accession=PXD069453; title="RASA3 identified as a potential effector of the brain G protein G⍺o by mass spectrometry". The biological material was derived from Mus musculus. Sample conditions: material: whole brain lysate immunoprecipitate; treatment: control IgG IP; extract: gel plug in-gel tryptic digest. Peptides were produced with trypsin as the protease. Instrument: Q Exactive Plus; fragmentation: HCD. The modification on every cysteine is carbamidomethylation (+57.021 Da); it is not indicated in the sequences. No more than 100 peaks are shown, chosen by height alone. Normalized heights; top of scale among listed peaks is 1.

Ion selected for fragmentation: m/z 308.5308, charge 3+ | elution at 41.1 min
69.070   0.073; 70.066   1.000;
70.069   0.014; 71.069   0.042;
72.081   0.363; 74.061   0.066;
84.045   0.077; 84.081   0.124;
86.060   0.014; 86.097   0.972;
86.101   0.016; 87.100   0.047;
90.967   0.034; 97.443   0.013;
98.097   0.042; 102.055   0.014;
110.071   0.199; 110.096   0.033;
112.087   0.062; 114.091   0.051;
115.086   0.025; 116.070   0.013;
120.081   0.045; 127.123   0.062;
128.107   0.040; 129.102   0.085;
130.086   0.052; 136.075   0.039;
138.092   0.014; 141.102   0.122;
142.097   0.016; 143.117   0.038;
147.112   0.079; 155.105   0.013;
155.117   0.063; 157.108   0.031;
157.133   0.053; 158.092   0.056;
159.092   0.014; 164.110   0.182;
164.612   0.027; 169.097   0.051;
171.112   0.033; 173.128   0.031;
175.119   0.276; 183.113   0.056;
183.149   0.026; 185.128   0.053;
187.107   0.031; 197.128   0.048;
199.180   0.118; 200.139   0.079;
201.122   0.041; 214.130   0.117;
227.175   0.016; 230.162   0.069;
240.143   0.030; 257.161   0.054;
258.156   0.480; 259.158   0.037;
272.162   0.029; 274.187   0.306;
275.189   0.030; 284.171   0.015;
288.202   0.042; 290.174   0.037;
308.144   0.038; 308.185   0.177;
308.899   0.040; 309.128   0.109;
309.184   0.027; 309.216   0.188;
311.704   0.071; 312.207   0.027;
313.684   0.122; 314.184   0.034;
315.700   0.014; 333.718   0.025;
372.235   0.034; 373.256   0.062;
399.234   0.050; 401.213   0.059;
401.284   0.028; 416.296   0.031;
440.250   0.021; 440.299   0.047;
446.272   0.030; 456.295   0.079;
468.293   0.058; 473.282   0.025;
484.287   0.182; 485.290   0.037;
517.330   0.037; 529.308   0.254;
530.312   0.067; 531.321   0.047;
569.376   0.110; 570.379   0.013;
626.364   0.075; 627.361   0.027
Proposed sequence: RTPIT(-h2o)VVR (0.90)
Molecular formula: C41H74N14O10
Monoisotopic mass: 922.5712 Da
Bond coverage: 6 of 7
Source protein: Gelsolin (Gsn, P13020)
Residues: 739-746
Observed mass: 922.571 Da
Order taken from the database: R1-T2
Ion assignments: 70.07 imm P, 71.07 imm P iso1, 72.08 imm V, 74.06 imm T, 86.10 imm L/I, 87.10 imm L/I iso1, 112.09 imm R-NH3, 155.12 internal T(-h2o)V-CO, 157.11 y1-H2O, 158.09 y1-NH3, 175.12 y1, 183.11 internal T(-h2o)V, 197.13 internal IT(-h2o), 230.16 a2, 240.14 b2-H2O, 257.16 y2-NH3, 258.16 b2, 259.16 b2 iso1, 274.19 y2, 275.19 y2 iso1, 333.72 y6^2, 373.26 y3, 440.30 a4, 456.30 y4, 468.29 b4, 569.38 y5, 570.38 y5 iso1